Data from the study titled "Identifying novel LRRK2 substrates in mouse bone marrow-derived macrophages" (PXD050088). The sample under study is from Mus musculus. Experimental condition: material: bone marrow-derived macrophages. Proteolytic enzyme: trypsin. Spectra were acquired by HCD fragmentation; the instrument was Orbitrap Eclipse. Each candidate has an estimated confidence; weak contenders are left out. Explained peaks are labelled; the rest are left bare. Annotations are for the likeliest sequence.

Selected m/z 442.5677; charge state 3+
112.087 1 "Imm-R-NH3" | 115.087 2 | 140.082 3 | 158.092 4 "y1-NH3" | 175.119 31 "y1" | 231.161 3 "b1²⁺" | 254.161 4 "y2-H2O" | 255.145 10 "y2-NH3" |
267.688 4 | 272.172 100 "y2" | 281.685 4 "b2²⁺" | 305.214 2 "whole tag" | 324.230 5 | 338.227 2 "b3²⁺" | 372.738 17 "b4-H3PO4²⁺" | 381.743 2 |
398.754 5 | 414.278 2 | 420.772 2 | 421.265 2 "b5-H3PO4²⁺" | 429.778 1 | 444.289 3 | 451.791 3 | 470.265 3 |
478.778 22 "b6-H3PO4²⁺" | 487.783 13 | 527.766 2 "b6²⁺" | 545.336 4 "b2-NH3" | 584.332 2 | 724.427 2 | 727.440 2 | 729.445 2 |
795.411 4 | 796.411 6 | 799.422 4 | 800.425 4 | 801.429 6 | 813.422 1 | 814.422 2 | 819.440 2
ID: (+304.21)-RTLS(+79.97)PDPR
Reliability: secure, 99%
Modified residues: a TMTpro tag on the N-terminus and phosphorylation on S4
Mass error: -0.9 ppm
Explained intensity: 71%
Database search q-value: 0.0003
From protein: Poly(A)-specific ribonuclease PARN (Parn, Q8VDG3)
Species: Mus musculus
Observed mass: 1324.681 Da